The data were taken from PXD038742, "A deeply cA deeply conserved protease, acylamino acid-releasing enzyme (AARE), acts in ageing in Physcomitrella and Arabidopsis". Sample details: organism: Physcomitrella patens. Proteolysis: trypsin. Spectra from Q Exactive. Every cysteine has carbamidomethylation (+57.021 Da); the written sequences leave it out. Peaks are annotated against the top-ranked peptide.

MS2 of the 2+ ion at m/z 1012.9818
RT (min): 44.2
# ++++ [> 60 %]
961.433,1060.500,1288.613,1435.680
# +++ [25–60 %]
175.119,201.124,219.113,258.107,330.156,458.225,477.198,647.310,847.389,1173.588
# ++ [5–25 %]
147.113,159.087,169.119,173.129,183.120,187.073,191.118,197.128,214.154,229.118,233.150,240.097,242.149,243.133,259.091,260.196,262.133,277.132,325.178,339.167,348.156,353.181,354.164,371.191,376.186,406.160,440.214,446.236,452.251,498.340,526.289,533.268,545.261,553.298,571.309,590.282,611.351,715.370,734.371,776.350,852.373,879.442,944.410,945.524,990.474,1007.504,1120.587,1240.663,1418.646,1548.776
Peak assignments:
  175.12 y1+ +R
  446.24 y4+ +PSS
  533.27 y5+ +S
  647.31 y6+ +N
  776.35 y7+ +E
  847.39 y8+ +A
  961.43 y9+ +N
  1060.50 y10+ +V
  1173.59 y11+ +L
  1288.61 y12+ +D
  1435.68 y13+ +F
  1548.78 y14+ +L
  219.11 b2+ +AF
  348.16 b3+ +E
  477.20 b4+ +E
  590.28 b5+ +L
  852.37 b7+ +FD
  944.41 y9-NH3+
  1418.65 y13-NH3+
  191.12 a2+
  201.12 int(DL-CO)
  229.12 int(DL)
  243.13 int(EL)
  259.09 int(EE)
  376.19 int(LFD)
  406.16 int(FEE)
Peptide candidates:
* AFEELFDLVNAENSPSSR [99%]
Molecular formula: C88H133N23O32; Error: +0.2 ppm; Intensity explained: 56%; Measured neutral mass: 2023.949 Da; Order not shown by the fragments: A1-F2, P15-S17